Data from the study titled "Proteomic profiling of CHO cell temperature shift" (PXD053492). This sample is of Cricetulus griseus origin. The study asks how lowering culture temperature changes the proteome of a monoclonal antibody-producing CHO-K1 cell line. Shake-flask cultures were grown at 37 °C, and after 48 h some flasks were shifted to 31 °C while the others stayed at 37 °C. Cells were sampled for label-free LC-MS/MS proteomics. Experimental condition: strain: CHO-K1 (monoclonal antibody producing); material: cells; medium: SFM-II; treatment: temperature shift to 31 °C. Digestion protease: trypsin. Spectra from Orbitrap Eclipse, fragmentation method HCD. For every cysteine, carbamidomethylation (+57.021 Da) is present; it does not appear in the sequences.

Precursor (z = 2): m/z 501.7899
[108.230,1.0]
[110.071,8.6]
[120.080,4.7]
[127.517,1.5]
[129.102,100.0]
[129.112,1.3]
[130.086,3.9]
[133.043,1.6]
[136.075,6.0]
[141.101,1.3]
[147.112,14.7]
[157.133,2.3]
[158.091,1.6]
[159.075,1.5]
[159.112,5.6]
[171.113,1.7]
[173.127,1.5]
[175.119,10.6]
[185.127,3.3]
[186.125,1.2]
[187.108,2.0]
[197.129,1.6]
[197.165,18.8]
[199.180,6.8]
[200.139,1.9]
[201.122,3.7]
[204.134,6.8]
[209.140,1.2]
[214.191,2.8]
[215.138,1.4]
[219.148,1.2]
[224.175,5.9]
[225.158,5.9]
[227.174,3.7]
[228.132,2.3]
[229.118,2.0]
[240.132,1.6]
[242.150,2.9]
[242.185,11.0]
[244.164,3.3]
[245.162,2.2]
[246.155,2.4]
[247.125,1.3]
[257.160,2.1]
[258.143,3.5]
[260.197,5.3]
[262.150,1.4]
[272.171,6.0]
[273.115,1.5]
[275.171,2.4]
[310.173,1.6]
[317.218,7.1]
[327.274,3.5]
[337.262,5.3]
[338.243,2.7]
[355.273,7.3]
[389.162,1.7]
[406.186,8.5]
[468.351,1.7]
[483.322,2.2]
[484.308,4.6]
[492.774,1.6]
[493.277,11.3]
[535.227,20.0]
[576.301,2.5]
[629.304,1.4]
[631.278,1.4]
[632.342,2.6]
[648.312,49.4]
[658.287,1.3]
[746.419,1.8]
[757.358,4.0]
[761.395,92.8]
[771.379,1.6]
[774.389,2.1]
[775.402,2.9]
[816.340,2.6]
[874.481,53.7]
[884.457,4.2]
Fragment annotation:
761.395  y6
874.481  y7
648.312  y5
535.227  y4
493.277  precursor-NH3 2+
242.185  b2
175.119  y1
406.186  y3
355.273  b3
199.180  LI-CO internal
225.158  b2-NH3
224.175  b2-H2O
337.262  b3-H2O
227.174  LI internal
327.274  a3
214.191  a2
338.243  b3-NH3
246.155  y2
389.162  y3-NH3
468.351  b4
133.043  imm. C(cam)
158.091  y1-NH3
631.278  y5-NH3
129.112  imm. R
Best match: KLILECAR (99%)
Theoretical neutral mass: 1001.5692 Da; Intensity explained: 53%; Bonds covered: 7 of 7; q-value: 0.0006; Taxon: Cricetulus griseus; Neutral mass: 1001.565 Da